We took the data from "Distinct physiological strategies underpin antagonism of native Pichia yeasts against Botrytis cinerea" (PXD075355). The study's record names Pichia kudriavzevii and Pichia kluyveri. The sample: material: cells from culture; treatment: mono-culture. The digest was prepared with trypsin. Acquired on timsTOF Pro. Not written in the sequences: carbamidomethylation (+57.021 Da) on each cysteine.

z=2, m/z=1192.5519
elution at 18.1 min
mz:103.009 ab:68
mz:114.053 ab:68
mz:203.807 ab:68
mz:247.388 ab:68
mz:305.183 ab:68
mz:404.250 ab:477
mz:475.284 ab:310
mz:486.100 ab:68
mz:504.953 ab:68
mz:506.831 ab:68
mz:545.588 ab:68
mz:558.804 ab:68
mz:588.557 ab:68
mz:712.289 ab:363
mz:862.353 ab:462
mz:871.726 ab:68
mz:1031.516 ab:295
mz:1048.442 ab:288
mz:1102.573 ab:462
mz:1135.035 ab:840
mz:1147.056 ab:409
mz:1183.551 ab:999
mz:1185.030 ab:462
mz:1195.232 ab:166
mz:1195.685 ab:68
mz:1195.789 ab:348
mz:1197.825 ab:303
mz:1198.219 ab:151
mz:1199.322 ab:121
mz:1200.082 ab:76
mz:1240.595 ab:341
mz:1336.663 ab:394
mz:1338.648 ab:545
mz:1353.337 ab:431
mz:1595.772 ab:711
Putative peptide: DVLCTESGWPHAGDNNGVAVASK (90%)
Modified residues: only the fixed ones | Chemical formula: C100H154N30O36S | Error: +1.2 ppm | Backbone bonds with an ion: 7 of 22 | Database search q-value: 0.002 | Observed mass: 2383.089 Da
Annotation:
305.183,y3
404.250,y4
475.284,y5
1031.516,y11
1336.663,y14
1135.035,y22(2+)
862.353,b8
1048.442,b9
1183.551,parent-18(2+)